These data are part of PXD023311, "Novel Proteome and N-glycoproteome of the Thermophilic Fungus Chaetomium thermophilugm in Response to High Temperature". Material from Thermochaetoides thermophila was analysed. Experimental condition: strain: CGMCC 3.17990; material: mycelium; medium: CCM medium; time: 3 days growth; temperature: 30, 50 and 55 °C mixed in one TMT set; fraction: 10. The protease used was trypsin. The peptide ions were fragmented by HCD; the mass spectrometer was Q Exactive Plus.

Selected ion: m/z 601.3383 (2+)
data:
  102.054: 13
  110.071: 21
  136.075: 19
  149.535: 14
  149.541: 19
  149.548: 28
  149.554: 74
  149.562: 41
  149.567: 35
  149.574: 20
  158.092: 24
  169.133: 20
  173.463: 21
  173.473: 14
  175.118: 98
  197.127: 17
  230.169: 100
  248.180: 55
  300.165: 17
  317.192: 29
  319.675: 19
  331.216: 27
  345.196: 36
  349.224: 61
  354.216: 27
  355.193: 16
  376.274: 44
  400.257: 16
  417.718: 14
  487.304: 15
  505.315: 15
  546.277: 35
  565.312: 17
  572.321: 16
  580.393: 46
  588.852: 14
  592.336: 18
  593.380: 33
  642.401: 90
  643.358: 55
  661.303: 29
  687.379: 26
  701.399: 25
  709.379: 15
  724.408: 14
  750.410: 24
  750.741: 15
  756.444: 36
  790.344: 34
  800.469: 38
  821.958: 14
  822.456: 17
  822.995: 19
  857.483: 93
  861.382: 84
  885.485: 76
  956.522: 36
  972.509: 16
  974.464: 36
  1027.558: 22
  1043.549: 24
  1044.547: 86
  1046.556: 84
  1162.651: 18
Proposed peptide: (tmt)-DGLGALEAAR
ID confidence: very high
Modifications: a TMT 6/10/11-plex tag on the N-terminus
Molecular formula: C48[13C]4H89N14[15N]O17
Calculated monoisotopic mass: 1200.6665 Da
Backbone bonds with an ion: 8 of 9
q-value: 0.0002
Protein: Putative mRNA transport regulator (Mtr10) protein (CTHT_0038270, G0S8J1)
Position in protein: 940-949
Stretches of unproven order: G2-L3
Assigned peaks: [(102.054, "immonium E"), (158.092, "y1-NH3"), (175.118, "y1"), (230.169, "whole tag"), (300.165, "y3-NH3"), (317.192, "y3"), (345.196, "b1"), (487.304, "a3"), (572.321, "b4"), (592.336, "p-H2O++"), (643.358, "b5"), (687.379, "y7"), (756.444, "b6"), (857.483, "y9"), (885.485, "b7"), (956.522, "b8"), (1027.558, "b9")]